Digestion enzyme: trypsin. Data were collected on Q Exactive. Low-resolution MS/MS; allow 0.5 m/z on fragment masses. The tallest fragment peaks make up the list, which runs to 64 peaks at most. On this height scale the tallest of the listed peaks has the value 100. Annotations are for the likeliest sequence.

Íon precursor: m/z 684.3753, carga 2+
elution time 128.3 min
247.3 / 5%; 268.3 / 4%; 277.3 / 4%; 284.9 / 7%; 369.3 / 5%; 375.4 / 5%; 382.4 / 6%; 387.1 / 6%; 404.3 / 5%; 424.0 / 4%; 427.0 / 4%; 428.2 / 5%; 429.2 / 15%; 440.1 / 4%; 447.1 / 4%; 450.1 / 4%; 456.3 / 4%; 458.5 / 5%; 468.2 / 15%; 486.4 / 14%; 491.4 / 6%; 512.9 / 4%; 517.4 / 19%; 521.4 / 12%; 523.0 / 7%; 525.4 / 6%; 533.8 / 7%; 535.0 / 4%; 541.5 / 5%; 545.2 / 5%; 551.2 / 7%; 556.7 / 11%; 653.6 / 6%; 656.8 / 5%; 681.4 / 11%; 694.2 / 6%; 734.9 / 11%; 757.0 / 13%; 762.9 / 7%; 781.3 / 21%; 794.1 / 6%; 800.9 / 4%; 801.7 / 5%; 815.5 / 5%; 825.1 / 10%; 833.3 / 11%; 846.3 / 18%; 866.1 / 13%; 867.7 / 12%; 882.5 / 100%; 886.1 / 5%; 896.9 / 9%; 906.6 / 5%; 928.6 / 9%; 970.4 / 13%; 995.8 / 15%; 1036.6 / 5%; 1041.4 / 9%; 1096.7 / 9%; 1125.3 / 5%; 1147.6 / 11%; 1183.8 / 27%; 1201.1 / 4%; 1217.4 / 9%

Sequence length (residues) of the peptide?
It contains 12 residues.

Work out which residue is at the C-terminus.
That is lysine (K).

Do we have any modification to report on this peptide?
No, none.

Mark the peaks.
y3 +QEK: 404.3
y4 +L: 517.4
y7 +TTY: 882.5
y8 +L: 995.8
y9 +T: 1096.7
y10 +S: 1183.8
b5: 486.4
a5: 458.5

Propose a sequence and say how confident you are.
#1 AISTLTTYLQEK [99%]

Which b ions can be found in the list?
b5.

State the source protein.
V-type proton ATPase subunit S1 (Atp6ap1, Q9R1Q9), residues 134 to 145.